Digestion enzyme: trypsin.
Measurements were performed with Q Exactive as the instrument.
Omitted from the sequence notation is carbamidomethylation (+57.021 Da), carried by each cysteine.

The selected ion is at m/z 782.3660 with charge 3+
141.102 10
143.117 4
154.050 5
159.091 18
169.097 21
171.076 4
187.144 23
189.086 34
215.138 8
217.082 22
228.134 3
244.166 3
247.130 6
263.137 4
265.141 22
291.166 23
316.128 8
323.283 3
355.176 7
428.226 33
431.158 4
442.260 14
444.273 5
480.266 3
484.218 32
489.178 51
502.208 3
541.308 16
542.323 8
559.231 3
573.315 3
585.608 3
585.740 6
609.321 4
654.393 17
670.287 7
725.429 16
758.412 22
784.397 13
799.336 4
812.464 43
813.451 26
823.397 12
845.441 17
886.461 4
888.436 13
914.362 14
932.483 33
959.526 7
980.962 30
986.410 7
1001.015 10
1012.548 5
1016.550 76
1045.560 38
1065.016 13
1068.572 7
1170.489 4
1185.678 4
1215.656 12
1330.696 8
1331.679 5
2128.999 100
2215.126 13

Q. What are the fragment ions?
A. {"y3 +SGK": 291.17, "y4 +H": 428.23, "y5 +L": 541.31, "y6 +L": 654.39, "y7 +A": 725.43, "y8 +S": 812.46, "y9 +F": 959.53, "y9++": 480.27, "y10 +G": 1016.55, "y12 +AQ": 1215.66, "y15++ +WED": 823.40, "y17++ +WE": 980.96, "y19 +PA": 2129.00, "y19++": 1065.02, "b2 +SE": 217.08, "a2": 189.09, "PA-CO internal": 141.10, "PA internal": 169.10, "WE internal": 316.13, "PAW internal": 355.18, "WED internal": 431.16, "EPAW internal": 484.22, "WEW internal": 502.21, "PAWEWE internal": 799.34, "W immonium": 159.09}

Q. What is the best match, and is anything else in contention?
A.
1. SEPAWEWEDAQGFSALLHSGK, high

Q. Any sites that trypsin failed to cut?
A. The peptide contains none.

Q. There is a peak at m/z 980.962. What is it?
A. m/z 980.962 corresponds to y17++, i.e. the last 17 residues (WEWEDAQGFSALLHSGK), charge 2+.

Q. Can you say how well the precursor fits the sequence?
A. m/z calculated: 782.3660. Resulting error: +0.1 ppm.

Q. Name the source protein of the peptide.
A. Netrin-4 (NTN4, Q9HB63), residues 485 to 505.